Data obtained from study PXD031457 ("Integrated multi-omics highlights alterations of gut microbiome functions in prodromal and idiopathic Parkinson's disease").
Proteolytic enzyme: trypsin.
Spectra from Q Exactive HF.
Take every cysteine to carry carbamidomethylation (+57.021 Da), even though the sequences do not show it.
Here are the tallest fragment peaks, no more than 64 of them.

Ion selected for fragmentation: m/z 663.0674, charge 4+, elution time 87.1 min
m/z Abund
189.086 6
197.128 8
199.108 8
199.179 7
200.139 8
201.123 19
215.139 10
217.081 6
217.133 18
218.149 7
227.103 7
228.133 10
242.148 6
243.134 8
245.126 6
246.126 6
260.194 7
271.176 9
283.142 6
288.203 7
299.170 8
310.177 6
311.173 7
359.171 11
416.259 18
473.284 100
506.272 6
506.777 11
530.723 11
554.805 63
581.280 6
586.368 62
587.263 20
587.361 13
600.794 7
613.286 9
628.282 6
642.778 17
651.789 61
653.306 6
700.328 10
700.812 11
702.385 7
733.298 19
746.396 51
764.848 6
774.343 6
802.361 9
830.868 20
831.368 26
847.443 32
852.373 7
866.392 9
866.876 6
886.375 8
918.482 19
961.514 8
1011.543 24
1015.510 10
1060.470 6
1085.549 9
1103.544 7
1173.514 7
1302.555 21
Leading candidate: NETHNHPTEIEPFGGAATCLGGAIR, 75%; alternatively NETHNHPTEIEPFGGAATCIGGAIR, 20%
I/L variants: identical fragment masses.
Precursor neutral mass: 2648.240 Da
Annotated peaks for the leading candidate: 199.108 internal-PT, 215.139 internal-EI-CO, 217.133 internal-PF-CO, 227.103 internal-EP, 228.133 internal-LGG, 242.148 internal-GAI, 243.134 internal-EI, 245.126 internal-PF, 271.176 y2-NH3, 288.203 y2, 299.170 internal-LGGA, 359.171 internal-PFGG, 416.259 y4, 473.284 y5, 530.723 b9(2+), 586.368 y6, 587.263 b10(2+), 587.361 y6 iso1, 642.778 b11-H2O(2+), 651.789 b11(2+), 700.328 b12(2+), 733.298 b6, 746.396 y7, 764.848 b13-H2O(2+), 802.361 b14(2+), 830.868 b15(2+), 831.368 b15(2+) iso1, 847.443 y8, 866.392 b16(2+), 918.482 y9, 1085.549 y12-H2O, 1103.544 y12, 1173.514 b10, 1302.555 b11